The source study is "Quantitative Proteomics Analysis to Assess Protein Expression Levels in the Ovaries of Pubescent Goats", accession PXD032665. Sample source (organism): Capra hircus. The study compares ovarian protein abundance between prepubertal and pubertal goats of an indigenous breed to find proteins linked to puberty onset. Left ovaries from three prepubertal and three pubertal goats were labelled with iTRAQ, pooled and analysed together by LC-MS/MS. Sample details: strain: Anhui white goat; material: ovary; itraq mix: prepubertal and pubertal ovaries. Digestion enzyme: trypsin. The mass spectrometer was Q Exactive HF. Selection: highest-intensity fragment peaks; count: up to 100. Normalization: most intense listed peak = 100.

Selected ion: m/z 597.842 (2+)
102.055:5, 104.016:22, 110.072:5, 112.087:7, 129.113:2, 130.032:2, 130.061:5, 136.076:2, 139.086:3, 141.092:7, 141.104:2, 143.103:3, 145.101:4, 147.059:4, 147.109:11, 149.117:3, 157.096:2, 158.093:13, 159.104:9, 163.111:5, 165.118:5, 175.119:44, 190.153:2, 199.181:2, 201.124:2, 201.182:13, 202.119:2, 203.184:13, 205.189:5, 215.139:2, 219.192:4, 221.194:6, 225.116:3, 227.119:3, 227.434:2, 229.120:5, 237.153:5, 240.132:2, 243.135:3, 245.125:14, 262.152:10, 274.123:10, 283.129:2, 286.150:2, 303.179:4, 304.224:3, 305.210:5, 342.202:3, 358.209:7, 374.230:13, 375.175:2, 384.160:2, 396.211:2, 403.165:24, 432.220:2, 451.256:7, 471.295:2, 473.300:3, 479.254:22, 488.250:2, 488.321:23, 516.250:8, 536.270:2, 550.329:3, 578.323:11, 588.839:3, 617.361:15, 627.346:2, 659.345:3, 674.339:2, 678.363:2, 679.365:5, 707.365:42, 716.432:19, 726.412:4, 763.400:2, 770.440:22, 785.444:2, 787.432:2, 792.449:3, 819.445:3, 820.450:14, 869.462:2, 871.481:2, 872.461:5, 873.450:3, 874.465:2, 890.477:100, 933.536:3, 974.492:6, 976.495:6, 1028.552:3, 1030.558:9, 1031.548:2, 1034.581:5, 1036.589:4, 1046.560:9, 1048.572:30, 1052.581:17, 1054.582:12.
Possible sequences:
#1 (itraq8)-C(pam)VEILSR	0.90
Modifications: an iTRAQ 8-plex tag on the N-terminus and propionamide on C1
Chemical formula: C44[13C]7H91N14[15N]O15S
Monoisotopic mass: 1193.6745 Da
Share of listed intensity explained: 35%
Fragment assignments:
y1: 175.119
y2: 262.152
y4: 488.321
y5: 617.361
y6: 716.432
b1: 479.254
b2: 578.323
b3: 707.365
b4: 820.450
b5: 933.536
y1-NH3: 158.093
y2-NH3: 245.125
y3-NH3: 358.209
y4-NH3: 471.295
a1: 451.256
a2: 550.329
a3: 679.365
precursor-H2O(2+): 588.839
internal VEI: 342.202
immonium E: 102.055
immonium R-NH3: 112.087
immonium R: 129.113
intact tag: 305.210